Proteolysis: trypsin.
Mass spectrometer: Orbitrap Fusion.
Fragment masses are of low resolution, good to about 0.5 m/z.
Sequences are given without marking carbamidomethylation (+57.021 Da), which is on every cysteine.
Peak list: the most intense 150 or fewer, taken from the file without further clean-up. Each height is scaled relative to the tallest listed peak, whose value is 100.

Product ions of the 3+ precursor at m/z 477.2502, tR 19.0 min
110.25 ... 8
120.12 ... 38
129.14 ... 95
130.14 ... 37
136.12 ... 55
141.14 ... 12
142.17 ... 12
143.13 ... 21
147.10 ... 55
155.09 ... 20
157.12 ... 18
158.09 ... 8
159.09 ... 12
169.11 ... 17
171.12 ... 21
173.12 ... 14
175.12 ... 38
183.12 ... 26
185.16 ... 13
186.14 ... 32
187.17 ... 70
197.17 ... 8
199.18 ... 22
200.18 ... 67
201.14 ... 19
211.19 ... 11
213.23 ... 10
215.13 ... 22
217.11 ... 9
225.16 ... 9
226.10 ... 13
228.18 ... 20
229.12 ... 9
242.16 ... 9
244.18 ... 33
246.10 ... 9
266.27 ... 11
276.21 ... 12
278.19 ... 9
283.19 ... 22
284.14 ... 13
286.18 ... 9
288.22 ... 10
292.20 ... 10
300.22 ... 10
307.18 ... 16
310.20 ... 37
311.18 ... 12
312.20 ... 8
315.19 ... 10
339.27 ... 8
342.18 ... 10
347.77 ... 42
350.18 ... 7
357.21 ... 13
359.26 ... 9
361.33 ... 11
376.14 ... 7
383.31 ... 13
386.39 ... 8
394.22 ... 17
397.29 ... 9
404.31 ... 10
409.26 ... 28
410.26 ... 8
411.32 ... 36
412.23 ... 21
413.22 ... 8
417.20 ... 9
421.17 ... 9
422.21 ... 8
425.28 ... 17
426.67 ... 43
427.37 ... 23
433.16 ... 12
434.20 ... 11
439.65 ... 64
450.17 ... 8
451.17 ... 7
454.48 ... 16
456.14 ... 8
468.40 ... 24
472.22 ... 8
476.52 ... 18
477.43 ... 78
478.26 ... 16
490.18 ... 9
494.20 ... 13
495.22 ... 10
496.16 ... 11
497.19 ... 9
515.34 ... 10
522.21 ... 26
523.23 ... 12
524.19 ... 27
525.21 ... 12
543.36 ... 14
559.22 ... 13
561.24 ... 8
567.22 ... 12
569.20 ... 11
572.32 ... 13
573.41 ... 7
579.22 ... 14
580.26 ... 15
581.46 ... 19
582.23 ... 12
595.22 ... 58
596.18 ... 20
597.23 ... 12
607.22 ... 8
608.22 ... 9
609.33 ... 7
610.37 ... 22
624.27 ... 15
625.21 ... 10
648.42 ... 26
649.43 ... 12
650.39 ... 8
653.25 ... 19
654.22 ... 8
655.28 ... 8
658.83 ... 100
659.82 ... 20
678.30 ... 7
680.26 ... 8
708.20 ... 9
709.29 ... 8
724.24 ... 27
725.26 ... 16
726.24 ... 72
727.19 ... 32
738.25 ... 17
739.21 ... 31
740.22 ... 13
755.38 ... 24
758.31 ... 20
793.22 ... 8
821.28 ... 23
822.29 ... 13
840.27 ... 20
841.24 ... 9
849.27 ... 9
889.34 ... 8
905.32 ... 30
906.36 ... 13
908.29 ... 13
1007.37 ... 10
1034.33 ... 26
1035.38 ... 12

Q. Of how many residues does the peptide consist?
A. It has 12 residues.

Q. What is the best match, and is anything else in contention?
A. IPGKEFYADVYK [99%]

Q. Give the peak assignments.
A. immonium F = 120.12 | y1-H2O = 129.14 | immonium Y = 136.12 | y1 = 147.10 | a2 = 183.12 | b2 = 211.19 | y2 = 310.20 | y3 = 409.26 | y3 M+1 = 410.26 | y11+++ = 439.65 | y4 = 524.19 | b10++ = 561.24 | y5 = 595.22 | y5 M+1 = 596.18 | y10++ = 610.37 | y11++ = 658.83 | y6 = 758.31 | y7 = 905.32 | y8 = 1034.33 | y8 M+1 = 1035.38

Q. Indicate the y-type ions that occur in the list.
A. y1, y2, y3, y4, y5, y6, y7, y8, y10 and y11.

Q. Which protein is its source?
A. LD46502p (qkr58E-3, Q95TJ8, Drosophila melanogaster), residues 66 to 77.

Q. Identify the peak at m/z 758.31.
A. The peak at m/z 758.31 is y6: the last 6 residues (YADVYK), charge 1+.

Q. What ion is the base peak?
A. You are looking at y11++ at m/z 658.83, which corresponds to the last 11 residues (PGKEFYADVYK), charge 2+.